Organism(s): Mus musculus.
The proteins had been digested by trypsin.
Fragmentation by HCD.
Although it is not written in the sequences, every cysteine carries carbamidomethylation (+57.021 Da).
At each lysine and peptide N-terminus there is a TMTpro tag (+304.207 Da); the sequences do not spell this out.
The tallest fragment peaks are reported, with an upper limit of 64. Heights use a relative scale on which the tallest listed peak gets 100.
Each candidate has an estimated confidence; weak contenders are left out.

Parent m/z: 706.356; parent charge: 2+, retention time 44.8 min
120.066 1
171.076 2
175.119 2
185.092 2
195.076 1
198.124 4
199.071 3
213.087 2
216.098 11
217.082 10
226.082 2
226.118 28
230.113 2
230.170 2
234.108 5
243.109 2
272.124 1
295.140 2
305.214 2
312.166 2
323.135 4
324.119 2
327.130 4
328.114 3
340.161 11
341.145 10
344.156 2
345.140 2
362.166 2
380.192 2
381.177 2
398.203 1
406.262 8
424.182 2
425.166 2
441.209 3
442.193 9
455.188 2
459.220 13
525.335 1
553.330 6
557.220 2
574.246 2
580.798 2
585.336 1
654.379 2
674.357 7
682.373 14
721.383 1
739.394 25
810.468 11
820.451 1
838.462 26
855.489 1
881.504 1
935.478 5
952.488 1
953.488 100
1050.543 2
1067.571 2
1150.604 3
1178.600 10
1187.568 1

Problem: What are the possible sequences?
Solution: TFEGVDPQNT [very strong, 99%]

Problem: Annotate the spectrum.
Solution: 120.066 = y1 +T, 234.108 = y2 +N, 362.166 = y3 +Q, 459.220 = y4 +P, 574.246 = y5 +D, 406.262 = b1 +T, 553.330 = b2 +F, 682.373 = b3 +E, 739.394 = b4 +G, 838.462 = b5 +V, 953.488 = b6 +D, 1050.543 = b7 +P, 1178.600 = b8 +Q, 216.098 = y2-H2O, 217.082 = y2-NH3, 344.156 = y3-H2O, 345.140 = y3-NH3, 441.209 = y4-H2O, 442.193 = y4-NH3, 557.220 = y5-NH3, 721.383 = b4-H2O, 820.451 = b5-H2O, 935.478 = b6-H2O, 525.335 = a2, 654.379 = a3, 810.468 = a5, 1150.604 = a8, 185.092 = int DP-CO, 198.124 = int PQ-CO, 213.087 = int DP, 226.118 = int PQ, 243.109 = int QN, 272.124 = int GVD, 340.161 = int PQN, 341.145 = int DPQ, 455.188 = int DPQN, 305.214 = cleaved tag

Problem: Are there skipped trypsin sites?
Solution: Missed cleavages: none.

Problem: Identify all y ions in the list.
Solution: y1, y2, y3, y4 and y5.

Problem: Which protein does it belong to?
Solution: Rab GDP dissociation inhibitor alpha (Gdi1, P50396), residues 157 to 166.

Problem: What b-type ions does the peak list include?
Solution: b1, b2, b3, b4, b5, b6, b7 and b8.